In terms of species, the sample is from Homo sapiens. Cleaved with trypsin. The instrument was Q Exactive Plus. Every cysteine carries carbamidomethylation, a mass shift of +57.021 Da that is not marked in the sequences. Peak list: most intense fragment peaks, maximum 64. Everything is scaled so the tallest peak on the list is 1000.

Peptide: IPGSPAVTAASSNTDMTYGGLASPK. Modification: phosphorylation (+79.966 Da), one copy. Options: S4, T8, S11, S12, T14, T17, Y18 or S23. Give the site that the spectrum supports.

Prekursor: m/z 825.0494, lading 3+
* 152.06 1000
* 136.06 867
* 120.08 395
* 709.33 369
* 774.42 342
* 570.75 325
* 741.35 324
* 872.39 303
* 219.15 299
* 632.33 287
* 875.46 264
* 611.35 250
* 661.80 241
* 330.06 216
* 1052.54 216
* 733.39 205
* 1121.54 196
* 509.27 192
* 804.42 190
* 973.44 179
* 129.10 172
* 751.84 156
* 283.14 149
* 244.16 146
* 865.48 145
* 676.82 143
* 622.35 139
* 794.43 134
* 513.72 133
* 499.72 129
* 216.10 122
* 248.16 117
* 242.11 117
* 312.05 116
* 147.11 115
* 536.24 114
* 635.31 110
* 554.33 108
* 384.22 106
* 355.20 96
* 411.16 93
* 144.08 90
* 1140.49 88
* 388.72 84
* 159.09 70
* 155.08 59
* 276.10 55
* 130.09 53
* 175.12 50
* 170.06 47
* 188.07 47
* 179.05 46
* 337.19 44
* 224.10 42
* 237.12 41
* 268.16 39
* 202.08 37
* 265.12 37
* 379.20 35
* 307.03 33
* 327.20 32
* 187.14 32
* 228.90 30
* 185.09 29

Assigned site S23: IPGSPAVTAASSNTDMTYGGLAS[+79.9663]PK. Checked against y3 at 411.16 and y7 at 709.33: S23 fits, no fit for Y18. The evidence from y3 at 411.16, y7 at 709.33 and y8 at 872.39 fits S23 and not T17. The signal assigned to y7 at 709.33, y8 at 872.39 and y9 at 973.44 is compatible with S23 and not with T14.

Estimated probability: 99%
Peak identities: 129.10 is y1-H2O | 130.09 is y1-NH3 | 147.11 is y1 | 224.10 is PGS-H2O internal | 242.11 is PGS internal | 244.16 is y2 | 268.16 is b3 | 327.20 is a4 | 337.19 is b4-H2O | 355.20 is b4 | 384.22 is y4-H3PO4 | 411.16 is y3 | 509.27 is PGSPAV internal | 554.33 is y6-H3PO4 | 611.35 is y7-H3PO4 | 622.35 is b7 | 709.33 is y7 | 774.42 is y8-H3PO4 | 794.43 is b9 | 865.48 is b10 | 872.39 is y8 | 875.46 is y9-H3PO4 | 973.44 is y9